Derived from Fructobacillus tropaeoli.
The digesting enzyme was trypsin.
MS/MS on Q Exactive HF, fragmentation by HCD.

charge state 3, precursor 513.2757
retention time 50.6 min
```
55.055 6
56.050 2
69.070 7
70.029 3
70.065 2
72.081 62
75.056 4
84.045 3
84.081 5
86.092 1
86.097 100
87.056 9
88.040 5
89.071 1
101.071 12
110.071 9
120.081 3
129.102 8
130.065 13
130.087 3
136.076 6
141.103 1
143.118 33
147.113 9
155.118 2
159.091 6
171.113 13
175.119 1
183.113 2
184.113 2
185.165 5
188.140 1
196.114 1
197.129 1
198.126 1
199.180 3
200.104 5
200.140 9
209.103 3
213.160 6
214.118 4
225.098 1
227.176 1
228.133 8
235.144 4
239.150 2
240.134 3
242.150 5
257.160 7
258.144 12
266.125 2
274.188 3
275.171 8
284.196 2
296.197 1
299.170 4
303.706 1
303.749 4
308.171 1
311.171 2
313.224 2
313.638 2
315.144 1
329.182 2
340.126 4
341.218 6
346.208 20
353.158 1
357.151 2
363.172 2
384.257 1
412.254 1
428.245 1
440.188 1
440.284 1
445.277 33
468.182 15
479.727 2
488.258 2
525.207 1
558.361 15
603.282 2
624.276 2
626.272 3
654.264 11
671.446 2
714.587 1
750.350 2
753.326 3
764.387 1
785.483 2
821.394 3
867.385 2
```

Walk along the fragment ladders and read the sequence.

Taking the precursor at m/z 513.2757 with its charge of 3+, we get a neutral mass of 1536.805 Da.

The y-ion series, read from the C-terminus, with a start of 19.018 (water plus a proton):
y1 147.113: +128.095 = K
y2 275.171: +128.058 = Q
y3 346.208: +71.037 = A
y4 445.277: +99.069 = V
y5 558.361: +113.084 = L/I
y6 671.446: +113.085 = L/I
y7 785.483: +114.037 = N
The gap from the last y ion to the whole peptide (MH+) is 752.33, which corresponds to a gap that this step does not resolve

b ladder, starting at 1.007 for a proton, read from the N-terminus:
b? 340.126: +339.119 = a gap that this step does not resolve
b? 468.182: +128.056 = Q
b? 654.264: +186.082 = W
b? 753.326: +99.062 = V
b? 867.385: +114.059 = N

Reading, N- to C-terminus: {339.119}QWVNLLVAQK (unresolved stretches are given as masses). L is written for L/I.

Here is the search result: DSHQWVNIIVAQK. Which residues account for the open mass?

339.119 = DSH (calculated 339.118)
Whole peptide: calculated 1536.805 Da, measured 1536.805.

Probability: 0.99
Peak identities:
86.097: Imm-L/I
72.081: Imm-V
445.277: y4
346.208: y3
558.361: y5
468.182: b4
258.144: y2-NH3
101.071: Imm-Q
654.264: b5
110.071: Imm-H
147.113: y1
87.056: Imm-N
275.171: y2
129.102: y1-H2O
257.160: y2-H2O
213.160: int. IV
159.091: Imm-W
200.104: int. AQ
185.165: int. IV-CO
88.040: a1
84.081: Imm-K-NH3
299.170: int. VAQ
340.126: b3
214.118: int. VN
84.045: Imm-Q-NH3
130.087: y1-NH3
753.326: b6
199.180: int. II-CO
626.272: a5
284.196: int. IVA
266.125: int. HQ
671.446: y6
329.182: y3-NH3
867.385: b7
785.483: y7
227.176: int. II
315.144: int. QW
225.098: int. SH
428.245: y4-NH3
440.188: a4
353.158: int. SHQ
440.284: int. VNII
Likely co-fragmented peptide: GIGLAVAHAFDNAGAR (3+), giving b2 171.113, y1 175.119, b3 228.133, b4 341.218, b5 412.254, y5 488.258, y6 603.282, y7 750.350, y8 821.394